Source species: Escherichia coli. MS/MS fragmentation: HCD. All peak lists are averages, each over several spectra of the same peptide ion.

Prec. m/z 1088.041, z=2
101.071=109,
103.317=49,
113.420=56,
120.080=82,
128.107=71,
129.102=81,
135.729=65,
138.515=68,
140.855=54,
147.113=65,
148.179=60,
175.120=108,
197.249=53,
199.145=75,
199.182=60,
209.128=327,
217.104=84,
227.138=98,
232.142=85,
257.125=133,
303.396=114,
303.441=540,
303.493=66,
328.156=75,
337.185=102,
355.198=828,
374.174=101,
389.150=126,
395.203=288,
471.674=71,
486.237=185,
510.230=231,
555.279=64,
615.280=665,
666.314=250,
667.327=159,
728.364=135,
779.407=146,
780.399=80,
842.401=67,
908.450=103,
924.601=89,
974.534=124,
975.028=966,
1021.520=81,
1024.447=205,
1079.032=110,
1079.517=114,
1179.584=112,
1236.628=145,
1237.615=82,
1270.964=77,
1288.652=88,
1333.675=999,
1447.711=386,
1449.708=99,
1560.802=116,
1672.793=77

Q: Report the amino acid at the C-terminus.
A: Arginine (R).

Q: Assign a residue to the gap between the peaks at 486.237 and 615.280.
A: Spacing 129.043 -> glutamate (E), residue mass 129.043.

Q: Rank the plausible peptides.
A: [Acetyl]-LAQMEINPGGTLELGVDYGR, probability 99%

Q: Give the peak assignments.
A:
| m/z | ion |
|---|---|
| 1333.68 | y13 |
| 355.20 | b3 |
| 615.28 | b5 |
| 1447.71 | y14 |
| 209.13 | b2-H2O |
| 395.20 | y3 |
| 666.31 | y6 |
| 510.23 | y4 |
| 486.24 | b4 |
| 667.33 | y13 2+ |
| 779.41 | y7 |
| 1236.63 | y12 |
| 728.36 | b6 |
| 389.15 | int QME |
| 1560.80 | y15 |
| 1079.52 | prec-NH3 2+ |
| 1179.58 | y11 |
| 1079.03 | prec-H2O 2+ |
| 101.07 | Q immonium |
| 175.12 | y1 |
| 908.45 | y8 |
| 337.19 | b3-H2O |
| 374.17 | int MEI |
| 227.14 | b2 |
| 232.14 | y2 |
| 1237.62 | y12 isotope |
| 1021.52 | y9 |
| 780.40 | y7 isotope |
| 1672.79 | y16-NH3 |
| 199.15 | a2 |
| 128.11 | a1 |
| 842.40 | b7 |
| 555.28 | int PGGTLE |

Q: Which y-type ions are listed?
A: y1, y2, y3, y4, y6, y7, y8, y9, y11, y12, y13, y14 and y15.